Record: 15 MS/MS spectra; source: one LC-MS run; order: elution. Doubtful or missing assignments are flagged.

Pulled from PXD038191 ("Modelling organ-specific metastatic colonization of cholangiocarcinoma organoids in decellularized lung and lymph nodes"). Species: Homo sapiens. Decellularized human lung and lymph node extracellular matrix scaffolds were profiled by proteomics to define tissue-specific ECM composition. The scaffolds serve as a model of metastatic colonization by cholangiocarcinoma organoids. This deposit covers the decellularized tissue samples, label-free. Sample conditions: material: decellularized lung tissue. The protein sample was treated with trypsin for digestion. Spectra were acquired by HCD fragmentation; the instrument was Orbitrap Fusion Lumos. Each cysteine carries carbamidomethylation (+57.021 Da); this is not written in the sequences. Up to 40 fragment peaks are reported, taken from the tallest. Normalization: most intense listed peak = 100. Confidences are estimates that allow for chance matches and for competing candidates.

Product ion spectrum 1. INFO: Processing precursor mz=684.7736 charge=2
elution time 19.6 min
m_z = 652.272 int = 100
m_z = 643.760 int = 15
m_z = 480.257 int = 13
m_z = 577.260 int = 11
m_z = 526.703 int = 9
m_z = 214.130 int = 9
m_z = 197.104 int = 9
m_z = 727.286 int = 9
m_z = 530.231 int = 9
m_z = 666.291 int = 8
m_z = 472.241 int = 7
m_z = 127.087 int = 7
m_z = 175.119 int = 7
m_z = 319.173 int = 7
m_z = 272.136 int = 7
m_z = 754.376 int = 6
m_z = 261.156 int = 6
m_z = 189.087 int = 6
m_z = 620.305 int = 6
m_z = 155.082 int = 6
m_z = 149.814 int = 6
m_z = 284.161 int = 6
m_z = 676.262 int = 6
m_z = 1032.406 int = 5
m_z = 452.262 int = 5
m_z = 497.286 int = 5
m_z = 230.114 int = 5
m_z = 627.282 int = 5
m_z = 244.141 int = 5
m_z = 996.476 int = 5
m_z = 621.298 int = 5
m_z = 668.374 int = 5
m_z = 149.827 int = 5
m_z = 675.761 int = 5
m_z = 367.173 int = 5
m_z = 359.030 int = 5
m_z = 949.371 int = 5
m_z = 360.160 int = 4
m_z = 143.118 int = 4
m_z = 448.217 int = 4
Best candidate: RDM[+15.9949]PCDEESGR picked at isotope +1 [95%]
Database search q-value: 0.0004
Assignments:
652.27 → precursor-CH4SO^2
577.26 → y_5
214.13 → y_2-H2O
727.29 → b_6-CH4SO
175.12 → y_1
319.17 → y_3
272.14 → b_2
676.26 → b_5
1032.41 → y_9-CH4SO
244.14 → a_2
675.76 → precursor-NH3^2
949.37 → y_8
448.22 → y_4

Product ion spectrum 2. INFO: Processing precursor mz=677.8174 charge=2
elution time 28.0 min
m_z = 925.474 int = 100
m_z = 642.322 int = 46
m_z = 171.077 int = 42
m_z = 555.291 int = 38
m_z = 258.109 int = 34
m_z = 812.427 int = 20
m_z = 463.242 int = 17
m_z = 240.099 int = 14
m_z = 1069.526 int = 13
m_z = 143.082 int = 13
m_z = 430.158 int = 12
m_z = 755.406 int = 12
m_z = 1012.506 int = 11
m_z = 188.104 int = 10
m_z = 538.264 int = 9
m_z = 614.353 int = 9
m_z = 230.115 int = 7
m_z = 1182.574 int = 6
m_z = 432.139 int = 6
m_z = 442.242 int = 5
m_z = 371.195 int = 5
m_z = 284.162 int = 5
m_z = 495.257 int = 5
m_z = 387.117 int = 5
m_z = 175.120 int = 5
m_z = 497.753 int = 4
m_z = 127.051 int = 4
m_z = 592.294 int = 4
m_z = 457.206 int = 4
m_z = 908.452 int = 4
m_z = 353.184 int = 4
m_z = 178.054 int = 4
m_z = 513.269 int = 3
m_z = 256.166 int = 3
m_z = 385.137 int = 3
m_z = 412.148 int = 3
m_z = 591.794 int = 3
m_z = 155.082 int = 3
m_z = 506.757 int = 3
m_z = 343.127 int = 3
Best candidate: GDP[+15.9949]GSP[+15.9949]GISP[+15.9949]P[+15.9949]GPR [65%]
Assignments:
925.47 → y_9
642.32 → y_6
171.08 → internal P[+15.9949]G
555.29 → y_5
258.11 → a_3
812.43 → y_8
463.24 → y_9^2
1069.53 → y_11
143.08 → internal P[+15.9949]G-CO
430.16 → b_5
755.41 → y_7
1012.51 → y_10
538.26 → y_5-NH3
1182.57 → y_12
442.24 → y_4
371.20 → internal SP[+15.9949]GI
284.16 → internal P[+15.9949]GI
175.12 → y_1
497.75 → y_10-H2O^2
592.29 → y_12^2+i
908.45 → y_9-NH3
412.15 → b_5-H2O
591.79 → y_12^2
155.08 → internal GP
506.76 → y_10^2
343.13 → b_4

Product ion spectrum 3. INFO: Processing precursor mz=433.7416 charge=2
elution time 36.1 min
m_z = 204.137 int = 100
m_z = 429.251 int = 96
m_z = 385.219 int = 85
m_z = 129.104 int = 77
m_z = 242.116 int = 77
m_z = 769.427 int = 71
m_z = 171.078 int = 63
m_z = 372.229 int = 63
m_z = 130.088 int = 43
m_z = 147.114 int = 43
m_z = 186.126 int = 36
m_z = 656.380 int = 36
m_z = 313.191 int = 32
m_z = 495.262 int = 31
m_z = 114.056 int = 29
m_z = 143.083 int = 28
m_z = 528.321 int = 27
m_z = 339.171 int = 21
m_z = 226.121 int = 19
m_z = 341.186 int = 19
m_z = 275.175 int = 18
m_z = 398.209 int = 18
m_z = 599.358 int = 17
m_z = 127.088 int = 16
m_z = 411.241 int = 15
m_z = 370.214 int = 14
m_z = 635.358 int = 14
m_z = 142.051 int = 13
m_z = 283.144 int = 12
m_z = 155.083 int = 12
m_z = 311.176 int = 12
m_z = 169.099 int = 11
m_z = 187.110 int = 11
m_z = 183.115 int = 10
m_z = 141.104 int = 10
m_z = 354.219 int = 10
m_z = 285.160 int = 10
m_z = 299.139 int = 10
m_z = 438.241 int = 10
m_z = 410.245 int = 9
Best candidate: none found

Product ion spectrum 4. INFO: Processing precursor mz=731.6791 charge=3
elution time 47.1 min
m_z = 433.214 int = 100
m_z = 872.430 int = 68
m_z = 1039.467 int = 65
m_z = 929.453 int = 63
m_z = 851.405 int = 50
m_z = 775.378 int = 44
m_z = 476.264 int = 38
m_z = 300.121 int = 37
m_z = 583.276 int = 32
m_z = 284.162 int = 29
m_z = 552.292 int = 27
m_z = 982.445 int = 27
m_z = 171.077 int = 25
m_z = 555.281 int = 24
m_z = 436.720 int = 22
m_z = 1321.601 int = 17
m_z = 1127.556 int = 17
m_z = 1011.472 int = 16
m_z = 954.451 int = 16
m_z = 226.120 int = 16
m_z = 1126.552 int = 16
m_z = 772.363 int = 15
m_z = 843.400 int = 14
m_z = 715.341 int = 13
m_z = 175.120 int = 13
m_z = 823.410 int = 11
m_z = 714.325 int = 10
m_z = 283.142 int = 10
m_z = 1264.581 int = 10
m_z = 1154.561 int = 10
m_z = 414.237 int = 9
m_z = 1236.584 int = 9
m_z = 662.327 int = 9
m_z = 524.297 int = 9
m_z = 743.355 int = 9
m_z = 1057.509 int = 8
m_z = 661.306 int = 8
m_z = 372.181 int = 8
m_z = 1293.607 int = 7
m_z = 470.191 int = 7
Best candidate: RGPP[+15.9949]GAP[+15.9949]GEMGPQGPP[+15.9949]GEPGFR [70%]
Assignments:
872.43 → y_8
1039.47 → b_11
929.45 → y_9
851.41 → b_9
775.38 → y_7
476.26 → y_4
300.12 → internal P[+15.9949]GE
552.29 → b_6
982.45 → b_10
171.08 → internal P[+15.9949]G
436.72 → y_8^2
1321.60 → b_14
1011.47 → a_11
954.45 → a_10
226.12 → internal PQ
175.12 → y_1
823.41 → a_9
283.14 → internal GPQ
1264.58 → b_13
1154.56 → y_11
1236.58 → a_13
662.33 → y_6
524.30 → a_6
1057.51 → y_10
661.31 → b_14^2
1293.61 → a_14

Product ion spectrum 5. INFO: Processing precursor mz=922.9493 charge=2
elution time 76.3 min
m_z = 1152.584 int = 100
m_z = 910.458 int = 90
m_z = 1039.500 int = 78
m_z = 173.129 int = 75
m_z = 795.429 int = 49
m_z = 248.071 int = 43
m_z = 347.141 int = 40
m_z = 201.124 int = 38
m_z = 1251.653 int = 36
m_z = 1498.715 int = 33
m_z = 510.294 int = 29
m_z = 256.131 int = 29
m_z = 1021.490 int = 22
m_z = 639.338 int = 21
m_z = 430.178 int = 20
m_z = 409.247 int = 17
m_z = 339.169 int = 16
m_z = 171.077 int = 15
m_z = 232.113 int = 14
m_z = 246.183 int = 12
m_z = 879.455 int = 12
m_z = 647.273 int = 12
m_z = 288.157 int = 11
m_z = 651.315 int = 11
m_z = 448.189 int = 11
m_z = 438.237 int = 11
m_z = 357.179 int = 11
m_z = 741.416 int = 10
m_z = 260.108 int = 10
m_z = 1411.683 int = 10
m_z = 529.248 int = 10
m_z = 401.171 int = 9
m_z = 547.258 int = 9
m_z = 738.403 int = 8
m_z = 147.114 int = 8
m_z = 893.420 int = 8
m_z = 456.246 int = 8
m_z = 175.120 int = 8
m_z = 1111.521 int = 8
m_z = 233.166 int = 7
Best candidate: FLLDSSASVSHYEFSR [40%]
Assignments:
547.26 → y_9-H2O^2
175.12 → y_1
1111.52 → y_9
233.17 → a_2

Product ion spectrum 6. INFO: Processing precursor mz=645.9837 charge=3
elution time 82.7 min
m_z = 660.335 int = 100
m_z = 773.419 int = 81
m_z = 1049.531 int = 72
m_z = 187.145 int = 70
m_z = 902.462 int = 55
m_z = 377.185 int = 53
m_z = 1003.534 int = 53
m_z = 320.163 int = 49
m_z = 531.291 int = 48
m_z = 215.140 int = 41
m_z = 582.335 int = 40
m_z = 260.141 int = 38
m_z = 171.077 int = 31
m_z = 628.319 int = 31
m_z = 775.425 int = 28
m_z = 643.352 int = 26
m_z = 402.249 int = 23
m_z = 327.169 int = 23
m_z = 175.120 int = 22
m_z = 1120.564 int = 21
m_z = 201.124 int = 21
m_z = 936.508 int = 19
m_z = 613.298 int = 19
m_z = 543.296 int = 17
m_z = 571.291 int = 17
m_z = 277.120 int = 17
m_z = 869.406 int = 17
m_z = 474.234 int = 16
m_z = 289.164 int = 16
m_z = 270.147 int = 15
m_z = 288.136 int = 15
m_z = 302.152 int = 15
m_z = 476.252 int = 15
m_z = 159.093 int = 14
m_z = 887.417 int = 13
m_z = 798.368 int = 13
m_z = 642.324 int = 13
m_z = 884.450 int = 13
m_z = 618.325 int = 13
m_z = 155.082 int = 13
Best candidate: TLAGEN[+0.9840]QTAFEIEELNR [75%] or TLAGENQ[+0.9840]TAFEIEELNR [20%]
Too few site-determining ions to place the modification firmly.
Assignments, assuming the first:
660.34 → y_5
773.42 → y_6
1049.53 → y_8
187.15 → a_2
902.46 → y_7
320.16 → internal TAF
531.29 → y_4
215.14 → b_2
402.25 → y_3
175.12 → y_1
1120.56 → y_9
277.12 → internal FE
869.41 → b_9-H2O
289.16 → y_2
302.15 → internal TAF-H2O
887.42 → b_9
798.37 → b_8-H2O
642.32 → y_5-H2O
884.45 → y_7-H2O

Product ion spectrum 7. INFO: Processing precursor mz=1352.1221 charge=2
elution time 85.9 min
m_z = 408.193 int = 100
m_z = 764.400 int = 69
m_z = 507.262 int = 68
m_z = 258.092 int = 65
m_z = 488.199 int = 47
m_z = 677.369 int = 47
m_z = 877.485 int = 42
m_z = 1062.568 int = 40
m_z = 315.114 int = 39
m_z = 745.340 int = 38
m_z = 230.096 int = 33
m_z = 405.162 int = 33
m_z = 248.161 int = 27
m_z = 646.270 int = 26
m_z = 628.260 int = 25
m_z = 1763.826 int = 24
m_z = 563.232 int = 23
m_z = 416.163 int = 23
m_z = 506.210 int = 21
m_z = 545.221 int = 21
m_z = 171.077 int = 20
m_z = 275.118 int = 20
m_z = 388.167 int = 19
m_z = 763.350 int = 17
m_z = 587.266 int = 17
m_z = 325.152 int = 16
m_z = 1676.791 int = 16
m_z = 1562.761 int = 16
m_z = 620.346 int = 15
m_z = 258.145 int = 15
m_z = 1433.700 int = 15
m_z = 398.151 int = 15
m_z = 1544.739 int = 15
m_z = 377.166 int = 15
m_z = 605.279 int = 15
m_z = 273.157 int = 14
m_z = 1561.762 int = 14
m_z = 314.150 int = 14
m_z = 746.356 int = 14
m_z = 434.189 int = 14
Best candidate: TGPCFTVISN[+0.9840]QM[+15.9949]CQGQLSGIVCTK [55%] or TGPCFTVISNQM[+15.9949]CQ[+0.9840]GQLSGIVCTK [15%] or TGPCFTVISNQ[+0.9840]M[+15.9949]CQGQLSGIVCTK [15%]
Too few site-determining ions to place the modification firmly.
Assignments, assuming the first:
408.19 → y_3
764.40 → y_7
507.26 → y_4
258.09 → internal PC
677.37 → y_6
877.49 → y_8
1062.57 → y_10
315.11 → internal GPC
745.34 → b_7-H2O
230.10 → internal PC-CO
405.16 → internal PCF
248.16 → y_2
646.27 → b_6-H2O
1763.83 → y_16-CH4SO
563.23 → b_5
416.16 → b_4
506.21 → internal PCFT
545.22 → b_5-H2O
388.17 → a_4
763.35 → b_7
1676.79 → y_15-CH4SO
1562.76 → y_14-CH4SO+i
620.35 → y_5
258.15 → internal LSG
1433.70 → y_13-CH4SO
398.15 → b_4-H2O
605.28 → internal PCFTV
1561.76 → y_14-CH4SO
314.15 → internal QGQ

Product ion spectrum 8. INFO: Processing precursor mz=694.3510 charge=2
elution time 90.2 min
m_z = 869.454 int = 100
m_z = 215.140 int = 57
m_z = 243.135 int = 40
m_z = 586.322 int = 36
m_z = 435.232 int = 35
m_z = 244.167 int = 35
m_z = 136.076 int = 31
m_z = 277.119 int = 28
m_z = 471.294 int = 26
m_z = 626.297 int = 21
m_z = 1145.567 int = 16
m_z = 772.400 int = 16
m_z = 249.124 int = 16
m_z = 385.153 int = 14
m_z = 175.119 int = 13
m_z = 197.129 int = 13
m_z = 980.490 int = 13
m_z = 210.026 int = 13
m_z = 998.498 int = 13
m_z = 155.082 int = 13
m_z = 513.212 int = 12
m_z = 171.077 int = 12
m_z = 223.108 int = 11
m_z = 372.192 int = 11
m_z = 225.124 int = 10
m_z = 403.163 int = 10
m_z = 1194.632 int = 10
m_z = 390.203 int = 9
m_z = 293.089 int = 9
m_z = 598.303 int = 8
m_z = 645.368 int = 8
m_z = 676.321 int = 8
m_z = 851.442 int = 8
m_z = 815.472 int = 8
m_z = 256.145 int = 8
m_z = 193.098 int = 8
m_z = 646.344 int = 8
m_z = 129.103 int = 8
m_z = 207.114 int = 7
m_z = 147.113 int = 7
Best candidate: ELFEPWN[+0.9840]NLPK [95%]
Precursor mass error: +3.9 ppm
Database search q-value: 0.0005
Assignments:
869.45 → y_7
215.14 → a_2
243.14 → b_2
586.32 → y_5
435.23 → y_7^2
244.17 → y_2
277.12 → internal FE
471.29 → y_4
626.30 → internal PWN[+0.9840]NL
1145.57 → y_9
772.40 → y_6
249.12 → internal FE-CO
980.49 → y_8-H2O
998.50 → y_8
513.21 → internal PWN[+0.9840]N
372.19 → b_3-H2O
225.12 → b_2-H2O
390.20 → b_3
129.10 → y_1-H2O
147.11 → y_1

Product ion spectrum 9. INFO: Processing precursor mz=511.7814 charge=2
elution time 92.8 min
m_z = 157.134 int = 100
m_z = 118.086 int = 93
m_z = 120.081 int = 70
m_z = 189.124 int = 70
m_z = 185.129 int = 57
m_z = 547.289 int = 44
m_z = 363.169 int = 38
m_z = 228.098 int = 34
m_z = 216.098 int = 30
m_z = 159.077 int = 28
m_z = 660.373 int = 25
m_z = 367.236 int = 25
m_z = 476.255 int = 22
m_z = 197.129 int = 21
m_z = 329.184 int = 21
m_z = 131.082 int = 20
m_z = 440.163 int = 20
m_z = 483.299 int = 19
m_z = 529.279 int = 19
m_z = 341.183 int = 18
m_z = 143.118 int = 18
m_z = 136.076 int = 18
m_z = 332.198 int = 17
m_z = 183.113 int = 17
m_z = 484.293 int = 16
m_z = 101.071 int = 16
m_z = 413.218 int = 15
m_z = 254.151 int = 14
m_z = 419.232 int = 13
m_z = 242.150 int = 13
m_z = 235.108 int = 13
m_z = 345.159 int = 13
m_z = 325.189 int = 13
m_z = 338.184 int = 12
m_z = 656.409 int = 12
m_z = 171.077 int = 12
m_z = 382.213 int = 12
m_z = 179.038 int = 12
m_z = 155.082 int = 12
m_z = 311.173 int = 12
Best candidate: ALFSQISSAV [99%]
Precursor mass error: +3.7 ppm
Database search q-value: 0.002
Specificity: one end was not made by the enzyme
Assignments:
157.13 → a_2
118.09 → y_1
120.08 → imm F
189.12 → y_2
185.13 → b_2
547.29 → b_5
363.17 → internal FSQ
216.10 → internal SQ
159.08 → internal SA
660.37 → b_6
476.26 → internal LFSQ
329.18 → internal SQI
131.08 → internal SA-CO
529.28 → b_5-H2O
332.20 → b_3
101.07 → imm Q
419.23 → b_4
242.15 → internal QI
235.11 → internal FS
345.16 → internal FSQ-H2O
311.17 → internal SQI-H2O

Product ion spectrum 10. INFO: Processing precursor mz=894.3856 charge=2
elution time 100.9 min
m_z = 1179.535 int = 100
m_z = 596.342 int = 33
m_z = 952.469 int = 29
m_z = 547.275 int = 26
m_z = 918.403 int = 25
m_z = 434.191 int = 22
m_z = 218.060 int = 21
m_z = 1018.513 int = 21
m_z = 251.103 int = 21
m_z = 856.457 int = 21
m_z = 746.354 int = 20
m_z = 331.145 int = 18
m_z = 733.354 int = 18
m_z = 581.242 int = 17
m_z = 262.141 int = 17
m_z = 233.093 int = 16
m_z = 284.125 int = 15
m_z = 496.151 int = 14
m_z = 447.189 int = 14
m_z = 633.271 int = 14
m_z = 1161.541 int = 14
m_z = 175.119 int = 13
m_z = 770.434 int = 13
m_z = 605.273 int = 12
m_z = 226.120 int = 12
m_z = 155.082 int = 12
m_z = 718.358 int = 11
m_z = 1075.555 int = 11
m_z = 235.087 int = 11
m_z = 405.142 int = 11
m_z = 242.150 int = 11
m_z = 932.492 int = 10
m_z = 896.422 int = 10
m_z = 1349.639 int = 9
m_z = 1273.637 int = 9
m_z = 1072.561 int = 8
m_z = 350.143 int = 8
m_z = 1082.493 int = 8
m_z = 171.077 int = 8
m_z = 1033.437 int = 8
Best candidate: N[+0.9840]YCGLPGEYWLGN[+0.9840]DK [98%]
Precursor mass error: +3.2 ppm
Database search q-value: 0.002
Assignments:
1179.54 → y_10
547.28 → y_5
434.19 → y_4
251.10 → a_2
746.35 → internal PGEYWL
331.15 → internal CGL
733.35 → y_6
262.14 → y_2
284.13 → internal PGE
496.15 → b_4
447.19 → internal PGEY
633.27 → internal PGEYW
896.42 → y_7
1349.64 → y_12
1082.49 → y_9

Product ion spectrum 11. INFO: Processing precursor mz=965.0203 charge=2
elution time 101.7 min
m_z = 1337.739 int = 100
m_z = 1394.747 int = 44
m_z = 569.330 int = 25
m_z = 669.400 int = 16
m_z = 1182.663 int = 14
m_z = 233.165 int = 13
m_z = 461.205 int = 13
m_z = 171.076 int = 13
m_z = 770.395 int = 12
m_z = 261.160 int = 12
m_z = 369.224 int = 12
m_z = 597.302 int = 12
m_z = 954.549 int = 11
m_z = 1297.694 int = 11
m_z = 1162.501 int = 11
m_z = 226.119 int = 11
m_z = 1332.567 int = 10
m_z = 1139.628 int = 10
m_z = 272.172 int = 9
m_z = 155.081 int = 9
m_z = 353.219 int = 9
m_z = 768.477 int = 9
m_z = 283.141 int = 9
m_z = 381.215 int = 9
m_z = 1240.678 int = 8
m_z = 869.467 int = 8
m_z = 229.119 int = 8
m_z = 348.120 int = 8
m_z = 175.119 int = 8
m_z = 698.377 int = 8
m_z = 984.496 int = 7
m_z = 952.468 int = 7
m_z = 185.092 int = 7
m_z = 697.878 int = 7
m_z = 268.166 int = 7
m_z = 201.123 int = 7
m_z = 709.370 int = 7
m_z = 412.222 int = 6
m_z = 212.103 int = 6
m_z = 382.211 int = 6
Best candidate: LN[+0.9840]YSLPTGQWVGVQLPR [98%]
Precursor mass error: +5.4 ppm
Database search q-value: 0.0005
Assignments:
1337.74 → y_12
669.40 → y_6
461.21 → b_4-H2O
954.55 → y_8
1139.63 → y_10
272.17 → y_2
768.48 → y_7
1240.68 → y_11
229.12 → b_2
175.12 → y_1
201.12 → a_2

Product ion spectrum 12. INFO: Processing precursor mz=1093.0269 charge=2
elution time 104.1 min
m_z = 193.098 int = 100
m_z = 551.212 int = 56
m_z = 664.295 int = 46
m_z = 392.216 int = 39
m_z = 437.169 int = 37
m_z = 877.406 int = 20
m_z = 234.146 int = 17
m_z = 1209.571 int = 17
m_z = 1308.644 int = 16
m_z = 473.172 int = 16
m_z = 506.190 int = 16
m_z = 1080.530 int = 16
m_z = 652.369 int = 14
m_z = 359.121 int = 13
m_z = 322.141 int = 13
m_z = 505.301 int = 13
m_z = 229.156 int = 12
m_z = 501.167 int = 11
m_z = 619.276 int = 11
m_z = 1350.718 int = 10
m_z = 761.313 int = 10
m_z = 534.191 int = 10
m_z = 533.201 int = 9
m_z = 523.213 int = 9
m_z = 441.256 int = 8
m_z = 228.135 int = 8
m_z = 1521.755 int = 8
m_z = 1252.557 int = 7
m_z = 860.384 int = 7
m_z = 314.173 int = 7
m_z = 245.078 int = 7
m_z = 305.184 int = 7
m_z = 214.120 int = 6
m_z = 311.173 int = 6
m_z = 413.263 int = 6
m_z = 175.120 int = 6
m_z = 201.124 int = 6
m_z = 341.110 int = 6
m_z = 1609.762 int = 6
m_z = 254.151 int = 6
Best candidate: LGEDNINVVEGNEQFISASK and a sodium ion in place of a proton (+21.982 Da), position not fixed by the fragments [90%]
Assignments:
551.21 → b_5
664.30 → b_6
392.22 → y_4
437.17 → b_4
877.41 → b_8
234.15 → y_2
1209.57 → y_11
1308.64 → y_12
1080.53 → y_10
652.37 → y_6
322.14 → b_3
505.30 → y_5
761.31 → b_7-NH3
534.19 → b_5-NH3
533.20 → b_5-H2O
523.21 → a_5
228.14 → internal NI
1521.76 → y_14
860.38 → b_8-NH3
305.18 → y_3
214.12 → internal NV
201.12 → internal IS

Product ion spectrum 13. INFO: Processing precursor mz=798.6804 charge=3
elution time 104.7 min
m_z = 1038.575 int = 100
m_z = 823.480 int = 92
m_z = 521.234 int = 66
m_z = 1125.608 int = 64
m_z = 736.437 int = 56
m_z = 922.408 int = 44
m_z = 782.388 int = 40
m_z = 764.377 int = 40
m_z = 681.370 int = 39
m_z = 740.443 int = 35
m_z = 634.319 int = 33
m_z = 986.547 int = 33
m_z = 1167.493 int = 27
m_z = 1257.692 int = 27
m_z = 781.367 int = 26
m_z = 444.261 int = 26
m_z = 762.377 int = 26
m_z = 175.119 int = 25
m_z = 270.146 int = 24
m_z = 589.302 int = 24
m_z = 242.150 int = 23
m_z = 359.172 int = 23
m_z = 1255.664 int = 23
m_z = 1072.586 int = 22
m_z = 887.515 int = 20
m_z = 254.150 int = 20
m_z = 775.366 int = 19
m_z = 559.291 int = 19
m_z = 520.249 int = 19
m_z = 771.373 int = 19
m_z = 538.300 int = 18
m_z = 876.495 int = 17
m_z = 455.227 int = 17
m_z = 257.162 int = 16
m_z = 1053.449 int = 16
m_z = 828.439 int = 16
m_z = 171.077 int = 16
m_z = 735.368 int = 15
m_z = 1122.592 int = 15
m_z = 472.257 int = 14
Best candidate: EGYCFTEVLQNMCQIGSSN[+0.9840]R [85%]
Precursor mass error: +4.5 ppm
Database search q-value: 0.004
Assignments:
521.23 → y_5
922.41 → y_8
634.32 → y_6
1167.49 → y_10
762.38 → y_7
175.12 → y_1
359.17 → y_3-H2O
1053.45 → y_9

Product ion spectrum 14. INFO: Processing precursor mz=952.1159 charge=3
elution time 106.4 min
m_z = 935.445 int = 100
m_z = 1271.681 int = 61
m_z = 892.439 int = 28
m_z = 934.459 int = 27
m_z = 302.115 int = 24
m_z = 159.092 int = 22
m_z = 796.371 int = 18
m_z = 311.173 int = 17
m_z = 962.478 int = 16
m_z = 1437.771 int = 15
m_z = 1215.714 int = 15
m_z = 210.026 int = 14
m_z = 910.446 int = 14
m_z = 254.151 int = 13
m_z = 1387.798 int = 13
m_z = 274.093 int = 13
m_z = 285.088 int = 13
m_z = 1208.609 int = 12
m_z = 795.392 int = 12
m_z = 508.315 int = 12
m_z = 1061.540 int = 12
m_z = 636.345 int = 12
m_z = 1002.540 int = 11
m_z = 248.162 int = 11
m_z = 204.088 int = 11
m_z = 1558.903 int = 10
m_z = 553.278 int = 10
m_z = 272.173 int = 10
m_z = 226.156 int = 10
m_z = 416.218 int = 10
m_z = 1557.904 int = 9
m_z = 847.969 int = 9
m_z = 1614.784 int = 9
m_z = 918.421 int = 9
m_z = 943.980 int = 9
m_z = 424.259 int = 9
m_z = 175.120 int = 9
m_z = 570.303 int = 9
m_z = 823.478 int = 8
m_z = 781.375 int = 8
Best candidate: WN[+0.9840]ITM[+15.9949]ESYVVHTNYDEYAIFLTK [50%]
Assignments:
302.12 → b_2
159.09 → imm W
285.09 → b_2-NH3
508.32 → y_4
248.16 → y_2
1614.78 → y_13

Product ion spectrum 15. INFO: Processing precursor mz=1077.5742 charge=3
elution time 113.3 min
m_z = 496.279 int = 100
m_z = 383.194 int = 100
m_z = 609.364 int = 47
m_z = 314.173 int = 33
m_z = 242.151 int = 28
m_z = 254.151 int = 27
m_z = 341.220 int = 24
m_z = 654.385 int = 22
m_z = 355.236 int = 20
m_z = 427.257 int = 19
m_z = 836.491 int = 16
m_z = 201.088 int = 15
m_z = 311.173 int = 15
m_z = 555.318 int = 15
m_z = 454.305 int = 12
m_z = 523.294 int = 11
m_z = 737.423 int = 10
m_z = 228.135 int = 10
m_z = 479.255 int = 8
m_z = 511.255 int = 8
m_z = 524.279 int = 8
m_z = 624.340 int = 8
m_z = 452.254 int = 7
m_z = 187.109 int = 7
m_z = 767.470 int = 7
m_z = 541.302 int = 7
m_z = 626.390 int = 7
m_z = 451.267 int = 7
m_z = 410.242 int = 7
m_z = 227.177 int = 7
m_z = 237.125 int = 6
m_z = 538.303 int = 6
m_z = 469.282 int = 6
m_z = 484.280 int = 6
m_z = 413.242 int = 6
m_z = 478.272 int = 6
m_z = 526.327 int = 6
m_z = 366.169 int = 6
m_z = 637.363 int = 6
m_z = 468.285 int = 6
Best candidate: no peptide assigned